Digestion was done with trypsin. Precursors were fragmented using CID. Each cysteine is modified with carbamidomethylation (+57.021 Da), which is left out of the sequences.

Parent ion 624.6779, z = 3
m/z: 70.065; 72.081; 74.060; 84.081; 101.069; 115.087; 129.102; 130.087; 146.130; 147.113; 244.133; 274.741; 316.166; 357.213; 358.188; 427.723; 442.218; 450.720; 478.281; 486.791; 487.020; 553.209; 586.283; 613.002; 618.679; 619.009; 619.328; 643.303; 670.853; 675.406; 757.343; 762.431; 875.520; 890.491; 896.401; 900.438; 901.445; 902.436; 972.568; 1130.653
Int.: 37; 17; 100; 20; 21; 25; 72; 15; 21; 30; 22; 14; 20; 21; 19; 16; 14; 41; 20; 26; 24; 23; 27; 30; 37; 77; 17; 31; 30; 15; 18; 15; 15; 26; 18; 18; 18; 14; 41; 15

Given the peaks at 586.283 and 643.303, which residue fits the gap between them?
gap=57.020; residue=glycine (G); residue mass=57.021

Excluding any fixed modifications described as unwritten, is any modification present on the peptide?
Negative.

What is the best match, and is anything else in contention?
* KDAEAAGVGTPLSTAIDKK (prob. 0.99)

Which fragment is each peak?
147.11 [y1], 74.06 [y1++], 675.41 [y6], 762.43 [y7], 875.52 [y8], 972.57 [y9], 486.79 [y9++], 1130.65 [y11], 244.13 [b2], 586.28 [b6], 643.30 [b7], 900.44 [b10], 450.72 [b10++], 129.10 [y1-H2O], 130.09 [y1-NH3], 478.28 [y9-NH3++], 442.22 [b10-NH3++], 618.68 [prec-H2O+++], 619.01 [prec-NH3+++], 357.21 [int(IDK)], 70.07 [immonium P], 72.08 [immonium V], 84.08 [immonium K-NH3], 901.45 [b10 13C]

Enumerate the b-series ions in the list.
b2, b6, b7 and b10.

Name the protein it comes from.
Cylicin N-terminal domain-containing protein (LOC100062681, A0A3Q2IFN4), residues 108 to 126.

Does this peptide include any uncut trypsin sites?
Number missed: 2, directly after K1 and K18.

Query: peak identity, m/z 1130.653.
That peak, m/z 1130.653, is y11: the last 11 residues (GTPLSTAIDKK), charge 1+.